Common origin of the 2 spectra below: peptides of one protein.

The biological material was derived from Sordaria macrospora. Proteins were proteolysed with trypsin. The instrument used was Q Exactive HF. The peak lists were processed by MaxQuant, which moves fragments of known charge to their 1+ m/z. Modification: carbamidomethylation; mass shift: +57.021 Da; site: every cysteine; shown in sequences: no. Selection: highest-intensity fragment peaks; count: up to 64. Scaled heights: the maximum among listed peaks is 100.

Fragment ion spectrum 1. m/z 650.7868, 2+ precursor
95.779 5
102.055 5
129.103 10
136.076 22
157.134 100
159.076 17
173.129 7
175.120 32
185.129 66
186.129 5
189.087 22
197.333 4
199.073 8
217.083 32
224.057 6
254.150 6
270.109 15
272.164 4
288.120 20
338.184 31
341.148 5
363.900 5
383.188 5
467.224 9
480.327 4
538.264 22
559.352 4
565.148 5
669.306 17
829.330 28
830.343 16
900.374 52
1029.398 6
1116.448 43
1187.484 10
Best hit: IASEACMAEYR (near certain)
Peak annotations:
175.120 → y_1
338.184 → y_2
467.224 → y_3
538.264 → y_4
669.306 → y_5
829.330 → y_6
900.374 → y_7
1116.448 → y_9
1187.484 → y_10
185.129 → b_2
272.164 → b_3
254.150 → b_3-H2O
157.134 → a_2
159.076 → internal AS
189.087 → internal SE-CO
199.073 → internal SE-H2O
217.083 → internal SE
270.109 → internal ASE-H2O
288.120 → internal ASE
102.055 → imm(E)
136.076 → imm(Y)

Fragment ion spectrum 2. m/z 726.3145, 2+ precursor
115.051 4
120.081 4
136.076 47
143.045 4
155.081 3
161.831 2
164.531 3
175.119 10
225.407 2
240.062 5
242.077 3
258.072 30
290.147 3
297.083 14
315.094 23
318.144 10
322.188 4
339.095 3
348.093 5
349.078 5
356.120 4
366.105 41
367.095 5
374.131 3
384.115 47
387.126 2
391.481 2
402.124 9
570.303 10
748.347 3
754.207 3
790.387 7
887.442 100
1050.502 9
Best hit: [+27.9949]-NDGSYPGYFTFR (very likely)
Peak annotations:
175.119 → y_1
322.188 → y_2
570.303 → y_4
790.387 → y_6
887.442 → y_7
1050.502 → y_8
143.045 → b_1
258.072 → b_2
315.094 → b_3
402.124 → b_4
240.062 → b_2-H2O
297.083 → b_3-H2O
384.115 → b_4-H2O
115.051 → a_1
374.131 → a_4
155.081 → internal PG
318.144 → internal YPG
120.081 → imm(F)
136.076 → imm(Y)

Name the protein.
Biotin carboxylase (SMACR_09567, A0A8S8ZG96).